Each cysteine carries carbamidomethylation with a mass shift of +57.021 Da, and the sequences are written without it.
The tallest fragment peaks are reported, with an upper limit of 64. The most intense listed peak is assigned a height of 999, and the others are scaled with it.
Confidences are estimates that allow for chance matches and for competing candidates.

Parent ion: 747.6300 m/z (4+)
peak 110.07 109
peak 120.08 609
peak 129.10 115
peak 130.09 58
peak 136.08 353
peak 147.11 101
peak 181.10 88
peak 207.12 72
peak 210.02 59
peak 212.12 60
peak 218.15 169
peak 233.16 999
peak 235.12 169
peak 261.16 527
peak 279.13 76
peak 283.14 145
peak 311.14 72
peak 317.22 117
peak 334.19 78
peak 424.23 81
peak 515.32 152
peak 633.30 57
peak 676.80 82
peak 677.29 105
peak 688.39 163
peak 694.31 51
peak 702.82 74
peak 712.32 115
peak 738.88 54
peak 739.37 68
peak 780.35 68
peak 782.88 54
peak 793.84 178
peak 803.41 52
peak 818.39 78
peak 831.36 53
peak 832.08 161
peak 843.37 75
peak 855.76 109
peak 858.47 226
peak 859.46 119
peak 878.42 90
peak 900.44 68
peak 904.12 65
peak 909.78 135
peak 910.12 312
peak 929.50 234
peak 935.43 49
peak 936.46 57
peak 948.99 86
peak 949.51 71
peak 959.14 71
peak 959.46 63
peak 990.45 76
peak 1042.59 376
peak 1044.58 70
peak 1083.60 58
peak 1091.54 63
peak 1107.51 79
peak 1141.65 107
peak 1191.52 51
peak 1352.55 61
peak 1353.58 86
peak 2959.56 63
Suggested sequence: IFYASGLDSHYQTEPHVLAGTANPTVAK (prob. 0.90)
Modifications: none | Molecular formula: C135H203N35O42 | Mass error: +2.8 ppm | Share of listed intensity explained: 65% | Bond coverage: 12 of 27 | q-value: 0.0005 | Residues the ladder does not order: I1-F2, A4-H10, Y11-E14, P15-H16, G20-N23, P24-T25
Annotation: 147.11: y1 +K | 218.15: y2 +A | 317.22: y3 +V | 515.32: y5 +PT | 858.47: y9 | 929.50: y10 +A | 1042.59: y11 +L | 1141.65: y12 +V | 688.39: y14 2+ +PH | 948.99: y18 2+ | 909.78: y26 3+ | 261.16: b2 +IF | 424.23: b3 +Y | 129.10: y1-H2O | 130.09: y1-NH3 | 233.16: a2 | 207.12: internal PH-CO | 235.12: internal PH | 283.14: internal FY-CO | 311.14: internal FY | 334.19: internal PHV | 110.07: Imm-H | 120.08: Imm-F | 136.08: Imm-Y | 910.12: y26 3+ 13C

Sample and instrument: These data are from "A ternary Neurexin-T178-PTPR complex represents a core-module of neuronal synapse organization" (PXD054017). The study's record names Mus musculus and Rattus norvegicus. The digestion used trypsin.